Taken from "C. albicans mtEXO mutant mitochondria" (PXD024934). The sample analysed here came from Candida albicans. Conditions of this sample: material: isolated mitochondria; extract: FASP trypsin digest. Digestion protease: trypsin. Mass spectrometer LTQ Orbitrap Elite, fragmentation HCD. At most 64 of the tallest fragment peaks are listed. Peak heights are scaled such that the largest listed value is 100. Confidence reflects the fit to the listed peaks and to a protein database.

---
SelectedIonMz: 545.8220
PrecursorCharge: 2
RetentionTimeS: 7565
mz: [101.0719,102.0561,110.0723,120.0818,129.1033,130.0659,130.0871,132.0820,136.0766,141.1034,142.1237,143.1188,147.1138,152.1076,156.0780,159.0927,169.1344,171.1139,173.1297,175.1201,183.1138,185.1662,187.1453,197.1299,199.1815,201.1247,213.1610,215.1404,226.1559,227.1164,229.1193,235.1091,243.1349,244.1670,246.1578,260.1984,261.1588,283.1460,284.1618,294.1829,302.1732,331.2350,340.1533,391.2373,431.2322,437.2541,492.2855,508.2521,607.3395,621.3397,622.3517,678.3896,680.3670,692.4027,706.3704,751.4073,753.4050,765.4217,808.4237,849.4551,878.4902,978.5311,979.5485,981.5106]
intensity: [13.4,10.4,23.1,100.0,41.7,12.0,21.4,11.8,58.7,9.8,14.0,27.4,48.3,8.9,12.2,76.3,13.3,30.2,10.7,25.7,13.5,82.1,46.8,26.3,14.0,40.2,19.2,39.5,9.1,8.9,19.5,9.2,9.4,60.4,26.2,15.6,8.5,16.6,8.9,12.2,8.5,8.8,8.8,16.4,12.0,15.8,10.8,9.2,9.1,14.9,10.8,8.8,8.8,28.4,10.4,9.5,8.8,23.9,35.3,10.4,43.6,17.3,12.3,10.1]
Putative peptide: VLWSLTFPK (secure)
PTMs: none; Backbone bonds with an ion: 6 of 8; Organism: Candida albicans; Precursor neutral mass: 1089.629 Da
Peaks accounted for: y1 at 147.1138; y2 at 244.1670; y3 at 391.2373; y4 at 492.2855; y6 at 692.4027; y7 at 878.4902; b2 at 213.1610; y1-H2O at 129.1033; y1-NH3 at 130.0871; y2-H2O at 226.1559; y5-H2O²⁺ at 294.1829; y7-NH3²⁺ at 431.2322; a2 at 185.1662; internal-SLT-H2O at 284.1618; internal-SLT at 302.1732; immonium F at 120.0818; immonium W at 159.0927